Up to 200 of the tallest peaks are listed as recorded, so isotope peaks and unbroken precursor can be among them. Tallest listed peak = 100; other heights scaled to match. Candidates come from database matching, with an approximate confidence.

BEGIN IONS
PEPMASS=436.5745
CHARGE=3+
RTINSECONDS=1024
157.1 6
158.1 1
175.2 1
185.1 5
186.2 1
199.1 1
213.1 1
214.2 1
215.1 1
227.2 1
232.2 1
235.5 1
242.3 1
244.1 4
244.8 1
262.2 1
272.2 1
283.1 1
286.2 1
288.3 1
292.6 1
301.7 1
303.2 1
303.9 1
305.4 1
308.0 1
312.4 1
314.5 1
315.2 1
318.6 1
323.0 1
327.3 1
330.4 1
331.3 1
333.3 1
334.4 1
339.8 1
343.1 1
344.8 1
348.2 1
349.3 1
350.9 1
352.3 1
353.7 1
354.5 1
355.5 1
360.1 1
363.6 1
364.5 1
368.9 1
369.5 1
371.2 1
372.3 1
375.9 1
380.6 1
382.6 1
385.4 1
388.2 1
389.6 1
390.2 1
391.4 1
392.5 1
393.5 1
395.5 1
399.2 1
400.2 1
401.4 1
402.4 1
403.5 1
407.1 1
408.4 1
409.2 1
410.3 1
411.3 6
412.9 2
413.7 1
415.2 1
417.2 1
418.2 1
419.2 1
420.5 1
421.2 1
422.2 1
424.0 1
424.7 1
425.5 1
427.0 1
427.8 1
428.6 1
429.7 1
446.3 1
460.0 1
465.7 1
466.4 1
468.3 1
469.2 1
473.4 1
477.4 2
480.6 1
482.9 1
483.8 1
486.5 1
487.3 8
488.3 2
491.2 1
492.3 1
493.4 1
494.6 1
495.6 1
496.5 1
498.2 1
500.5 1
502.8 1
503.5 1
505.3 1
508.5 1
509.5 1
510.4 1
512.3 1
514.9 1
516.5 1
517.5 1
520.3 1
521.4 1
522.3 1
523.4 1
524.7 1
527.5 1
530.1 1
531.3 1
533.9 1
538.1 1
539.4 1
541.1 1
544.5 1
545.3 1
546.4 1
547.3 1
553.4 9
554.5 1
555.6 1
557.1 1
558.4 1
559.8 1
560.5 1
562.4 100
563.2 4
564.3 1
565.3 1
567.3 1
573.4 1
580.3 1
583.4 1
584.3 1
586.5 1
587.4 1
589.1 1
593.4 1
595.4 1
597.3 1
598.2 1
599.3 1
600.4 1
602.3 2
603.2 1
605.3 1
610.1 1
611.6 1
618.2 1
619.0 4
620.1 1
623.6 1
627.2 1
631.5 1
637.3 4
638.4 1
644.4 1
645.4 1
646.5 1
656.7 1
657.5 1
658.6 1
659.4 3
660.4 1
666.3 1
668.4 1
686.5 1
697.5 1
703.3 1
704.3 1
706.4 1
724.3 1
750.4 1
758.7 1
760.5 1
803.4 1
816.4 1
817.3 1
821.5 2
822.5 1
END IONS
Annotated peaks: b2 = 185.1 | y4^2 = 244.1 | b8^2 = 411.3 | y11^3 = 412.9 | y4 = 487.3 | y4 13C = 488.3 | y10-H2O^2 = 553.4 | y10^2 = 562.4 | y11^2 = 619.0 | b8 = 821.5 | b8 13C = 822.5
Sequence: ALGLHLTDPSQR
Confidence: 0.99
Modifications: none
Formula: C56H94N18O18
Calculated monoisotopic mass: 1306.6993 Da
Precursor mass error: +1.8 ppm
Source protein: Catenin beta-1 (CTNNB1, P35222)
Protein positions: 365-376
Taxon: Homo sapiens
Residues the ladder does not order: G3-D8, P9-R12

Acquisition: Species: Homo sapiens. Sample details: strain: HEK293T; material: cells, streptavidin pull-down of biotinylated proteins; genotype: BioID-CTNNB1 fusion, transient; treatment: biotin; dose: 50 µM biotin; time: 18 h biotin labelling; medium: DMEM with 10% fetal bovine serum. The digest was prepared with trypsin. Spectra were acquired by CID fragmentation; the instrument was LTQ Orbitrap Velos. Expect fragment mass errors of up to 0.5 m/z.